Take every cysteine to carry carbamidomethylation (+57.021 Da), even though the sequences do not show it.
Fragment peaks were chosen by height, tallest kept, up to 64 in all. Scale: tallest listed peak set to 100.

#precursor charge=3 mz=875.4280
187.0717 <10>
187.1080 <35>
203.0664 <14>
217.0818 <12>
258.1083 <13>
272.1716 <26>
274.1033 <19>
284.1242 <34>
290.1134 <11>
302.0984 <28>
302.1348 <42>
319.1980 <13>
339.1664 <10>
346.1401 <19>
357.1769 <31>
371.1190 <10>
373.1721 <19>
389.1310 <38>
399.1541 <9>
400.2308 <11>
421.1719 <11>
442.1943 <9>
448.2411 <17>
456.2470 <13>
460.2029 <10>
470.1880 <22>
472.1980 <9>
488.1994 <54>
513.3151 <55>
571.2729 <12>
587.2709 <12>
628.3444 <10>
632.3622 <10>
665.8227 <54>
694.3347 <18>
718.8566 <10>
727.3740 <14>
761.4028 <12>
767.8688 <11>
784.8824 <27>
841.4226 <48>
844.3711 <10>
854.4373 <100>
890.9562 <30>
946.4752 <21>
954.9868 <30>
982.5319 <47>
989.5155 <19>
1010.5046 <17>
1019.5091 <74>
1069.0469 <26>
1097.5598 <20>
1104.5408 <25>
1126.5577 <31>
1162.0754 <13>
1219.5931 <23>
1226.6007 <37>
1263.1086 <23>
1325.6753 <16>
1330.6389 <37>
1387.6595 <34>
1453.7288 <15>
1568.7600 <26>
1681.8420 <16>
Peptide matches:
  VSDADVEQVIDQVEDKPEDLQPR - very high
Elemental formula: C110H178N30O44 | Theoretical neutral mass: 2623.2613 Da | Precursor mass error: +0.3 ppm | Intensity explained: 77% | Bonds covered: 20 of 22 | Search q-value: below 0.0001 | Protein match: Translation initiation factor IF-2 (infB, A1B587) | Position in protein: 325-347 | Organism: Paracoccus denitrificans | Precursor neutral mass: 2623.262 Da | Order taken from the database: P17-E18, P22-R23
Fragment assignments:
  187.07 int. DA
  187.11 b2
  203.07 int. SD
  258.11 int. EQ
  272.17 y2
  274.10 int. SDA
  284.12 b3-H2O
  302.10 int. DAD
  302.13 b3
  339.17 int. VEQ-H2O
  357.18 int. VEQ
  373.17 b4
  389.13 int. SDAD
  400.23 y3
  456.25 int. VEQV
  460.20 a5
  470.19 b5-H2O
  488.20 b5
  513.32 y4
  587.27 b6
  628.34 y5
  718.86 y12-NH3²⁺
  727.37 y12²⁺
  784.88 y13²⁺
  841.42 y14²⁺
  844.37 b8
  854.44 y7
  890.96 y15²⁺
  946.48 y16-NH3²⁺
  954.99 y16²⁺
  982.53 y8
  1010.50 y17-H2O²⁺
  1019.51 y17²⁺
  1069.05 y18²⁺
  1097.56 y9
  1126.56 y19²⁺
  1162.08 y20²⁺
  1219.59 y21²⁺
  1226.60 y10
  1263.11 y22²⁺
  1325.68 y11
  1453.73 y12
  1568.76 y13
  1681.84 y14

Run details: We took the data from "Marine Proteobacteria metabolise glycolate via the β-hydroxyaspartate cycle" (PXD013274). Sample from Paracoccus denitrificans PD1222. Sample conditions: strain: PD1222; material: cells; time: mid-exponential phase; extract: SDS lysate, tryptic peptides (SP3). For digestion, trypsin was used. The experiment used Q Exactive as its mass spectrometer.